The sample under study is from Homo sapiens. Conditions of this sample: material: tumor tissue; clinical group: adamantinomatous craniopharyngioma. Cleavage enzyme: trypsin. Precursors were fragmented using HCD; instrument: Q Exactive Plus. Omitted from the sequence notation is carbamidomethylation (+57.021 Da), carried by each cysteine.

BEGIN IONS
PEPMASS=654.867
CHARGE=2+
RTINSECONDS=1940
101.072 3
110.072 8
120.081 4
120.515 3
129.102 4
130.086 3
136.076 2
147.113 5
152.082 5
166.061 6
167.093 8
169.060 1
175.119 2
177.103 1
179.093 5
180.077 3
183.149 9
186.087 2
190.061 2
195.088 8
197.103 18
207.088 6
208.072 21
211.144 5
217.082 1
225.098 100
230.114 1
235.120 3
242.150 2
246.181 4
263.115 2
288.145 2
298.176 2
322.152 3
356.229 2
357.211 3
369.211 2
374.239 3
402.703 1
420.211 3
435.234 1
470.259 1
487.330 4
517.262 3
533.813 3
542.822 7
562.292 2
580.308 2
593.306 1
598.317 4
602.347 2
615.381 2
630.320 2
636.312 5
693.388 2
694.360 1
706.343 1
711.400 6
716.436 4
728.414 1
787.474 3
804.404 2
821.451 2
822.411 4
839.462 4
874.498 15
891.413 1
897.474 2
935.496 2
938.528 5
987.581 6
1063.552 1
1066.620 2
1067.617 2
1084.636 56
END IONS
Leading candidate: SHPLSATQIQVK
P(correct): 0.99
Not ruled out: none in contention
Modified residues: none | Formula: C57H97N17O18 | Source protein: Spectrin alpha chain, non-erythrocytic 1 (SPTAN1, Q13813) | Precursor neutral mass: 1307.719 Da | Residues the ladder does not order: S1-H2
Marked peaks:
- 101.072: Q immonium
- 110.072: H immonium
- 129.102: y1-H2O
- 130.086: y1-NH3
- 147.113: y1
- 183.149: int PL-CO
- 197.103: a2
- 207.088: b2-H2O
- 211.144: int PL
- 225.098: b2
- 230.114: int TQ
- 235.120: int HP
- 242.150: int QI
- 246.181: y2
- 298.176: int PLS
- 322.152: b3
- 356.229: y3-H2O
- 357.211: y3-NH3
- 369.211: int PLSA
- 374.239: y3
- 402.703: b8-H2O^2+
- 435.234: b4
- 470.259: int PLSAT
- 487.330: y4
- 533.813: y10-H2O^2+
- 542.822: y10^2+
- 593.306: b6
- 598.317: int PLSATQ
- 602.347: y11-H2O^2+
- 615.381: y5
- 694.360: b7
- 716.436: y6
- 787.474: y7
- 804.404: b8-H2O
- 822.411: b8
- 874.498: y8
- 935.496: b9
- 987.581: y9
- 1063.552: b10
- 1066.620: y10-H2O
- 1067.617: y10-NH3
- 1084.636: y10